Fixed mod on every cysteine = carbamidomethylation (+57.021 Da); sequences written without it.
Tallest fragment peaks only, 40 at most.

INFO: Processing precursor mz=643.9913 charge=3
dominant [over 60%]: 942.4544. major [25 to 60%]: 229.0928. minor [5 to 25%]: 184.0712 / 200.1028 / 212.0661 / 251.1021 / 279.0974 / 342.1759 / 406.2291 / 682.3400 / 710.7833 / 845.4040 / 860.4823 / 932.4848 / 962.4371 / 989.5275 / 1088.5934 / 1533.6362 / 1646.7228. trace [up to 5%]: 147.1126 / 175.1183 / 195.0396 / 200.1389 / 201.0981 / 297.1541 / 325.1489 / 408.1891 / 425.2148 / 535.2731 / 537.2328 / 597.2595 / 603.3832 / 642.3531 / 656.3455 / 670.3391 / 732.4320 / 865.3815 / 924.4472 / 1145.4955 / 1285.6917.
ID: (+26.02)-TARPFGIQAPGGTSQMER
Reliability: outside chance
Neutral mass: 1928.952 Da
Fragment assignments: y1 175.1183 | b6 656.3455 | y8 865.3815 | y9 962.4371

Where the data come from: Source species: Homo sapiens. Experimental condition: material: kidney glomeruli (laser-microdissected, FFPE biopsy); clinical group: membranous nephropathy. Proteolytic enzyme: trypsin. Instrument: Q Exactive.